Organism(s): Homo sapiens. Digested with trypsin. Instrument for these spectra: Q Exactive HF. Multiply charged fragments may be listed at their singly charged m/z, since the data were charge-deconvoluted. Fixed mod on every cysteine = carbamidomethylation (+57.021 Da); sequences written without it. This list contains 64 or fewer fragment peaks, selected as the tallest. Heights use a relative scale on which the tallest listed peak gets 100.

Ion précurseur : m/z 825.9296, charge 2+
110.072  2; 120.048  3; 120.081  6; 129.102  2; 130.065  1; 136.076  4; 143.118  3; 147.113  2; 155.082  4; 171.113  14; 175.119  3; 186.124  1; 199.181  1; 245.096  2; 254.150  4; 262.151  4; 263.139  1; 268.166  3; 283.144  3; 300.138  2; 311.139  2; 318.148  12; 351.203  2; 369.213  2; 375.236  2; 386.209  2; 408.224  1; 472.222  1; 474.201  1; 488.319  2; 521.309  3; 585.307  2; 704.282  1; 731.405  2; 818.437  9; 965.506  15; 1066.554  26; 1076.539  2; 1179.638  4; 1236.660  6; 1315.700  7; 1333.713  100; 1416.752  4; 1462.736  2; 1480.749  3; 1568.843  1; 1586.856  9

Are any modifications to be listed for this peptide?
Yes, the peptide has oxidation on M3.

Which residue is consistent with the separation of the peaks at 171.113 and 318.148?
The peaks are 147.035 apart, matching methionine (M) with oxidation with residue mass 147.035.

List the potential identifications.
GLM(ox)PGLTFSNELISR, 99%

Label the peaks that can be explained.
175.119 [y1] | 262.151 [y2] | 375.236 [y3] | 488.319 [y4] | 731.405 [y6] | 818.437 [y7] | 965.506 [y8] | 1066.554 [y9] | 1179.638 [y10] | 1236.660 [y11] | 1333.713 [y12] | 1480.749 [y13] | 171.113 [b2] | 318.148 [b3] | 472.222 [b5] | 585.307 [b6] | 1315.700 [y12-H2O] | 1416.752 [y13-CH4SO] | 1462.736 [y13-H2O] | 254.150 [b3-CH4SO] | 300.138 [b3-H2O] | 351.203 [b4-CH4SO] | 408.224 [b5-CH4SO] | 521.309 [b6-CH4SO] | 143.118 [a2] | 155.082 [int. PG] | 245.096 [int. M(ox)P] | 268.166 [int. PGL] | 369.213 [int. PGLT] | 120.081 [Imm-F]

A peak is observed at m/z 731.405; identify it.
For m/z 731.405, the assignment is y6: the last 6 residues (NELISR), charge 1+.